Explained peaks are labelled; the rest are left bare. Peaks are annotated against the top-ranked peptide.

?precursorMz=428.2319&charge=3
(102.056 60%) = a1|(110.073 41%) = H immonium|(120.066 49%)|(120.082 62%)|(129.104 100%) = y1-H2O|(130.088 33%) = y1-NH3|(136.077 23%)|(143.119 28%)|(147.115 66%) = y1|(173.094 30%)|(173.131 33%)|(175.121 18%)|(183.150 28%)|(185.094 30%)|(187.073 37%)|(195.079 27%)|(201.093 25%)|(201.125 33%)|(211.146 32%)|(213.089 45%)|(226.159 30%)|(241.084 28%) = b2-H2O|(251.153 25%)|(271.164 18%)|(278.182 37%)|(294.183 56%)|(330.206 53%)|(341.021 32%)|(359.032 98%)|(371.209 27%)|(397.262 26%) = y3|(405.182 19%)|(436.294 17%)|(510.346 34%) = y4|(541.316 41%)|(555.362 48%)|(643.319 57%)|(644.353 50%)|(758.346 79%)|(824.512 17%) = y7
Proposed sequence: EEAENSLLHLK (moderate)
Measured neutral mass: 1281.674 Da

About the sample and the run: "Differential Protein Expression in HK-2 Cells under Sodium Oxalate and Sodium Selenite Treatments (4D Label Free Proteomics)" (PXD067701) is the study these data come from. The biological material was derived from Homo sapiens. The sample: strain: HK-2; material: cells. Enzyme used for proteolysis: trypsin. Fragmentation: HCD; instrument: Q Exactive.